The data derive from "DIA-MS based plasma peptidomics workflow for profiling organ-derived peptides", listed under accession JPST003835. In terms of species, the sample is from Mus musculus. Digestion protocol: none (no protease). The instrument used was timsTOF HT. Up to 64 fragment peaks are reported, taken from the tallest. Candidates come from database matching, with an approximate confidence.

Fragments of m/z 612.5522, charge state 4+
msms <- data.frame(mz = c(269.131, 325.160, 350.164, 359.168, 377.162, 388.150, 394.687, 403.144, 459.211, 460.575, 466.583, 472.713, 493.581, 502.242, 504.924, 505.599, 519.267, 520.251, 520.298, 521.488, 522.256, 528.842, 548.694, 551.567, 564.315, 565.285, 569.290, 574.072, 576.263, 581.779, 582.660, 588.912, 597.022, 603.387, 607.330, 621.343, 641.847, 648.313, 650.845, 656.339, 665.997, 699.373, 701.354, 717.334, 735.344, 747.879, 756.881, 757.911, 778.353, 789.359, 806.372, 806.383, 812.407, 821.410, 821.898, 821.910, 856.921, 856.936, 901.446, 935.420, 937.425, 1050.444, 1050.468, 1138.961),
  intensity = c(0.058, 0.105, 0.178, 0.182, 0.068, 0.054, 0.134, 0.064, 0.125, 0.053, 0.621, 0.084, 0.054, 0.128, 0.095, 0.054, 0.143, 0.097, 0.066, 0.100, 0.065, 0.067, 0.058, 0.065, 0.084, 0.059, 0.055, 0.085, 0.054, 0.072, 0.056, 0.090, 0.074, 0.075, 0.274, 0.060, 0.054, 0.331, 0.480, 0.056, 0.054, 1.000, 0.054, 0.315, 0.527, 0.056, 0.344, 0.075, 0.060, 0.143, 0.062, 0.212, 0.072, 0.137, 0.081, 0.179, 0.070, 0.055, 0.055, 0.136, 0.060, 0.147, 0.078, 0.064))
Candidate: ERFSQSAEDPSSSHMGIKIRAGG [very likely]
Chemical formula: C101H163N33O36S; Calculated monoisotopic mass: 2446.1659 Da; Precursor mass error: +5.6 ppm; Explained intensity: 70%; Cleavages seen: 9 of 22; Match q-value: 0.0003; Order not fixed by the main ion series: E1-S4, H14-G23
Labelled peaks: 359.17 (b6-H2O^2+); 394.69 (b7-H2O^2+); 403.14 (int(SAED)); 459.21 (b8-H2O^2+); 466.58 (y14^3+); 502.24 (b4-H2O); 504.92 (y15^3+); 519.27 (int(RFSQ)); 520.25 (b4); 520.30 (y10^2+); 607.33 (y12^2+); 641.85 (y13-H2O^2+); 648.31 (b5); 650.85 (y13^2+); 699.37 (y14^2+); 717.33 (b6-H2O); 735.34 (b6); 747.88 (y15-H2O^2+); 756.88 (y15^2+); 789.36 (b7-NH3); 806.38 (b7); 812.41 (y16-H2O^2+); 821.41 (y16^2+); 821.91 (y16^2+ isotope); 856.92 (y17^2+); 935.42 (b8); 1050.44 (b9)